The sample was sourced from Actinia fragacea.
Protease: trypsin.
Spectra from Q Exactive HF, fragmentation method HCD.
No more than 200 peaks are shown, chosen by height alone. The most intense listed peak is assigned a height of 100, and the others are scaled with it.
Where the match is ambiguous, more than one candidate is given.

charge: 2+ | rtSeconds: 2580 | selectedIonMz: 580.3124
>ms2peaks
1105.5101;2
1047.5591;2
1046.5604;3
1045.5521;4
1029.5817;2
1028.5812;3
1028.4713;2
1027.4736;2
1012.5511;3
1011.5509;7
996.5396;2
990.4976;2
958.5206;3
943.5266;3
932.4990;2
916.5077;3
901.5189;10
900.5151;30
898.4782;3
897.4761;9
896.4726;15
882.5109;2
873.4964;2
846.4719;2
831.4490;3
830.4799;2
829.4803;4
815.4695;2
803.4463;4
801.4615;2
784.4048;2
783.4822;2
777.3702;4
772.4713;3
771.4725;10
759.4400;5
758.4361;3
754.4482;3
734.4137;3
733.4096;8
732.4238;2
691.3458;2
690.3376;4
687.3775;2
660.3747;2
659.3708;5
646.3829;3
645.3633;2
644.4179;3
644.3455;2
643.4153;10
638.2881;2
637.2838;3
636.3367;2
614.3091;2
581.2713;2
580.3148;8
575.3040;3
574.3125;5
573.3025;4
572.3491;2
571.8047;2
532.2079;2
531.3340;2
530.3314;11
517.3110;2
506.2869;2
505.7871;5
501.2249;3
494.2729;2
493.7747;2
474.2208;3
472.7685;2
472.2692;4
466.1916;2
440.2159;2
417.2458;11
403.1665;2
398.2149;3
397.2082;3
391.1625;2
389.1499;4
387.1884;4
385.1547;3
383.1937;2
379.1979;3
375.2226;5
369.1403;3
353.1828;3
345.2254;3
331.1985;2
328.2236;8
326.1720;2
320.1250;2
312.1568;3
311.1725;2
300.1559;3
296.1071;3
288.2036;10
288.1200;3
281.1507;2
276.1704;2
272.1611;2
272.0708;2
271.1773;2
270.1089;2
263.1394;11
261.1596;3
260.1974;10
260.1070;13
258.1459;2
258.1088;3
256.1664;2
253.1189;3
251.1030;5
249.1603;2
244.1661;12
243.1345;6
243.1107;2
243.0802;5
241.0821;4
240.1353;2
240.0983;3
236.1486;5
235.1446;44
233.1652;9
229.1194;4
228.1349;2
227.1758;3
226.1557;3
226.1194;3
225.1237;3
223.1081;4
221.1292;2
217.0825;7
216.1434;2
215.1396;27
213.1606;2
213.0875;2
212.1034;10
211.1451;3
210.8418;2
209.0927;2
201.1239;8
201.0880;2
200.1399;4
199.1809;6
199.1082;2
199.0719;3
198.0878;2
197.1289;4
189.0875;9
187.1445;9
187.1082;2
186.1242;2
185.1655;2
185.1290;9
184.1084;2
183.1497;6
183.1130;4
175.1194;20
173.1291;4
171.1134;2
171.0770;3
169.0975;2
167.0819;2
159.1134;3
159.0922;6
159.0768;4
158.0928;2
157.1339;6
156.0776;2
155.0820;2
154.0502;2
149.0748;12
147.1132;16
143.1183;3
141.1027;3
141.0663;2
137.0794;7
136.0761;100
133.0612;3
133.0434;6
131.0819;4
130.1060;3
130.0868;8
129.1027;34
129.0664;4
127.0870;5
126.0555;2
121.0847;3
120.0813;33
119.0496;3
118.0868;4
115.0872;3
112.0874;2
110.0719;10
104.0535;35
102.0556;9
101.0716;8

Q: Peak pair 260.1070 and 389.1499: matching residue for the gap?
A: The step is 129.0429; glutamate (E) has residue mass 129.0426 and matches it.

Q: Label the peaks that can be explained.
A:
| m/z | ion |
|---|---|
| 104.0535 | imm. M |
| 900.5151 | y7 |
| 175.1194 | y1 |
| 260.1070 | b2 |
| 530.3314 | y4 |
| 417.2458 | y3 |
| 288.2036 | y2 |
| 643.4153 | y5 |
| 901.5189 | y7 13C |
| 771.4725 | y6 |
| 102.0556 | imm. E |
| 580.3148 | parent^2 |
| 101.0716 | imm. Q |
| 1011.5509 | y8-NH3 |
| 505.7871 | y8-H2O^2 |
| 243.0802 | b2-NH3 |
| 389.1499 | b3 |
| 772.4713 | y6 13C |
| 1028.5812 | y8 |
| 1012.5511 | y8-NH3 13C |
| 754.4482 | y6-NH3 |
| 644.4179 | y5 13C |
| 531.3340 | y4 13C |
| 506.2869 | y8-H2O^2 13C |
| 158.0928 | y1-NH3 |
| 882.5109 | y7-H2O |
| 571.8047 | parent-NH3^2 |
| 1029.5817 | y8 13C |
| 271.1773 | y2-NH3 |
| 112.0874 | imm. R-NH3 |

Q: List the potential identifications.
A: MQEQLIELR (confidence 0.99)